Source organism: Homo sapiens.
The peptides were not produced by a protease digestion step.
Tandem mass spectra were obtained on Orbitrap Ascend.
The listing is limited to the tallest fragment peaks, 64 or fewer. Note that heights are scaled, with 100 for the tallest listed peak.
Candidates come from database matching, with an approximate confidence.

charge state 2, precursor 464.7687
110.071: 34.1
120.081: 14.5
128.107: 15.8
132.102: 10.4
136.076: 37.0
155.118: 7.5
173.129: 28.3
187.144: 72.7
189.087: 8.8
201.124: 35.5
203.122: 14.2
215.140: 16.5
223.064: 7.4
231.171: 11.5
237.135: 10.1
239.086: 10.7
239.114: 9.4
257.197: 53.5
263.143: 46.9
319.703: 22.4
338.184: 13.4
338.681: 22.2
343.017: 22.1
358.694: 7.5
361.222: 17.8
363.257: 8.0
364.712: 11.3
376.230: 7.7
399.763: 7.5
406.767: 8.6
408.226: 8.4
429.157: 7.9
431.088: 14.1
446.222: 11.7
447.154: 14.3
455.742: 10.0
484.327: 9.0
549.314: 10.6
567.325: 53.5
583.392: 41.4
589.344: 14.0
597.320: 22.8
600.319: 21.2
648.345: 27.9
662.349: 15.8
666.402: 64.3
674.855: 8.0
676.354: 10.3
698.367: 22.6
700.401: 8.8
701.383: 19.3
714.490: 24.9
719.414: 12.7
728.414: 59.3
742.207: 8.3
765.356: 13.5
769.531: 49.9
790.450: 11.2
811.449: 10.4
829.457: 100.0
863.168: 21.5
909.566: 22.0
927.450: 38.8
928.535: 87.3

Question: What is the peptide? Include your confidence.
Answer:
1) VTKTHVML: 0.99

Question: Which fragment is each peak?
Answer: y1 at 132.102, y2 at 263.143, y5 at 600.319, y6 at 728.414, y6^2+ at 364.712, y7 at 829.457, b2 at 201.124, b5 at 567.325, y7-H2O at 811.449, b5-H2O at 549.314, a2 at 173.129, precursor at 928.535, THV internal at 338.184, immonium H at 110.071

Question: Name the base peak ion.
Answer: You are looking at y7 at m/z 829.457, which corresponds to the last 7 residues (TKTHVML), charge 1+.

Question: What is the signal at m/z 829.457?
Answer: The peak at m/z 829.457 is y7: the last 7 residues (TKTHVML), charge 1+.

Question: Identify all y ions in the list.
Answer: y1, y2, y5, y6 and y7.